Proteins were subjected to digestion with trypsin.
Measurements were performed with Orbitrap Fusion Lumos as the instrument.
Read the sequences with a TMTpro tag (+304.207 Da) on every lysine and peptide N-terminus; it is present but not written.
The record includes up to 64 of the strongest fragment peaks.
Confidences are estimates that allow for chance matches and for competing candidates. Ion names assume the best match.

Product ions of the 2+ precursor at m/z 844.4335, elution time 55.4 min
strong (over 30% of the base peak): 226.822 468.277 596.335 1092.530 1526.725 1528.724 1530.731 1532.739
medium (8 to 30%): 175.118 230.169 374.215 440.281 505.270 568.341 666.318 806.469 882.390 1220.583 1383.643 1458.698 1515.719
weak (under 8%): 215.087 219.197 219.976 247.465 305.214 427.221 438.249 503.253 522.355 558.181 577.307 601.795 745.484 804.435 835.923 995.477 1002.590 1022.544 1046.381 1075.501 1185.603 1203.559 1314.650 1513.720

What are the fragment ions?
175.12: y1; 305.21: whole tag; 374.22: y3; 440.28: a1; 468.28: b1; 503.25: y4; 568.34: a2; 596.34: b2; 601.80: y10-H2O^2; 666.32: y5; 806.47: b4; 835.92: precursor-NH3^2; 882.39: y7; 995.48: y8; 1022.54: b6; 1075.50: y9-NH3; 1092.53: y9; 1185.60: b7; 1203.56: y10-NH3; 1220.58: y10; 1314.65: b8

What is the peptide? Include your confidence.
YQPLTDYEAQR
Confidence: 0.85
Also possible: something else (prob. 0.15)